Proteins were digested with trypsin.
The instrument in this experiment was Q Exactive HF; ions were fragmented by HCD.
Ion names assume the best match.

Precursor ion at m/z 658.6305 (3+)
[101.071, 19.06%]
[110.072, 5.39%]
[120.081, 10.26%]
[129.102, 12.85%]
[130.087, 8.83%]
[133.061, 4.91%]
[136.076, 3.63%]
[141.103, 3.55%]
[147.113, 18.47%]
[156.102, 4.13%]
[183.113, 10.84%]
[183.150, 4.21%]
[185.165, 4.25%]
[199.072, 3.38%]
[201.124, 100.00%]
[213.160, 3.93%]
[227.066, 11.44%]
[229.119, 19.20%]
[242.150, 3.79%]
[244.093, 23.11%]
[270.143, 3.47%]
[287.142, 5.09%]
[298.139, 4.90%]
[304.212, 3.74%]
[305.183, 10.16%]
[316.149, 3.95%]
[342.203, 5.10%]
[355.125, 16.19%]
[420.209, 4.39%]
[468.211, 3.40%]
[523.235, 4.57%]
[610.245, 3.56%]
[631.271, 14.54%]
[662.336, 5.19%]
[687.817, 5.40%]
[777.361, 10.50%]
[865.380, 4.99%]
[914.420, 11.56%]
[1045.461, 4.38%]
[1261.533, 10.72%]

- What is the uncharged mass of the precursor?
  1972.870 Da, calculated as (m/z − 1.00728) × 3.

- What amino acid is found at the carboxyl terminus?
  K = lysine.

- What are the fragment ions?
  201.124 (a2); 244.093 (internal QD); 229.119 (b2); 101.071 (imm. Q); 147.113 (y1); 631.271 (y11^2+); 129.102 (y1-H2O); 914.420 (y8); 1261.533 (y11); 777.361 (y7); 305.183 (y3); 130.087 (y1-NH3); 687.817 (y12^2+); 110.072 (imm. H); 662.336 (y6); 298.139 (internal LDS-H2O); 523.235 (y9^2+); 420.209 (y4); 1045.461 (y9); 316.149 (internal LDS); 242.150 (internal LQ)

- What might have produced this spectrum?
  DLQDQLSEMHDELDSAK (confident)

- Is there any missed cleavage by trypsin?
  No site was missed.

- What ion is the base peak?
  The identity of the m/z 201.124 peak is a2: the first 2 residues (DL), charge 1+, minus CO.